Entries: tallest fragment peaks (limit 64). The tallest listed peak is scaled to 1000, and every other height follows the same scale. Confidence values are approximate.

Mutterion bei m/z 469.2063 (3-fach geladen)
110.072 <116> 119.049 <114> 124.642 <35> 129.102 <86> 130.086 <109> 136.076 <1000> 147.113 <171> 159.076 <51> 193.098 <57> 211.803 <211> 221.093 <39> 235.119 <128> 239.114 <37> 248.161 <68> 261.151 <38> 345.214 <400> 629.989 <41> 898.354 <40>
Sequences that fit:
#1 YGPHTM(+15.99)AGDDPTK (0.90)
Mods: oxidation on M6 | Chemical formula: C59H88N16O22S | Calculated mass: 1404.5980 Da | Precursor mass error: -0.6 ppm | Share of listed intensity explained: 81% | Taxon: Bacillus subtilis | Order not shown by the fragments: Y1-G2, P3-D10
Ions assigned: immonium Y = 136.076; y3 = 345.214; y1 = 147.113; int(PH) = 235.119; immonium H = 110.072; y1-NH3 = 130.086; y1-H2O = 129.102; y2 = 248.161; a2 = 193.098; b2 = 221.093; int(HT) = 239.114

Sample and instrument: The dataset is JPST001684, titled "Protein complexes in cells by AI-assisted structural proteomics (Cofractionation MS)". Sampled organism(s): Bacillus subtilis subsp. subtilis str. 168. Conditions of this sample: strain: 168. Digestion protease: trypsin. Spectra were acquired on Q Exactive.